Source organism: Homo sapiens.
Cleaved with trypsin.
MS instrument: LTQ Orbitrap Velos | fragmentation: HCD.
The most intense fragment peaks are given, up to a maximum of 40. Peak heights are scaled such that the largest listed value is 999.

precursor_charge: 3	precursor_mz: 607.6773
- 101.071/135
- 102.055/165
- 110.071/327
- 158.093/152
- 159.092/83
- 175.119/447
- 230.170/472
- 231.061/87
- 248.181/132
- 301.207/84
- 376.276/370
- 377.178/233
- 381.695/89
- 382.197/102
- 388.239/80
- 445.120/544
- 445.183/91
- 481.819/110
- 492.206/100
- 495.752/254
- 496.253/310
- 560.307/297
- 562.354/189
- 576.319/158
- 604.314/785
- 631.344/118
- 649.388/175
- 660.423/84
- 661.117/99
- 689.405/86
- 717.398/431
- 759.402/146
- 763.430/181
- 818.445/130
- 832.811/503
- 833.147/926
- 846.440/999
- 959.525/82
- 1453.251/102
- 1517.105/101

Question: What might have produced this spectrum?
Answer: [+229.1629]-ASSELELVNSWK[+229.1629] (almost certain)

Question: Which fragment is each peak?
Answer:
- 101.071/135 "?"
- 102.055/165 "imm E"
- 110.071/327 "?"
- 158.093/152 "?"
- 159.092/83 "imm W"
- 175.119/447 "?"
- 230.170/472 "tag ion"
- 231.061/87 "?"
- 248.181/132 "?"
- 301.207/84 "b1"
- 376.276/370 "y1"
- 377.178/233 "?"
- 381.695/89 "?"
- 382.197/102 "?"
- 388.239/80 "b2"
- 445.120/544 "?"
- 445.183/91 "?"
- 481.819/110 "?"
- 492.206/100 "?"
- 495.752/254 "?"
- 496.253/310 "?"
- 560.307/297 "?"
- 562.354/189 "y2"
- 576.319/158 "a4"
- 604.314/785 "b4"
- 631.344/118 "?"
- 649.388/175 "y3"
- 660.423/84 "?"
- 661.117/99 "?"
- 689.405/86 "a5"
- 717.398/431 "b5"
- 759.402/146 "?"
- 763.430/181 "y4"
- 818.445/130 "a6"
- 832.811/503 "?"
- 833.147/926 "?"
- 846.440/999 "b6"
- 959.525/82 "b7"
- 1453.251/102 "?"
- 1517.105/101 "?"

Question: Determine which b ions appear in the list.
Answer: b1, b2, b4, b5, b6 and b7.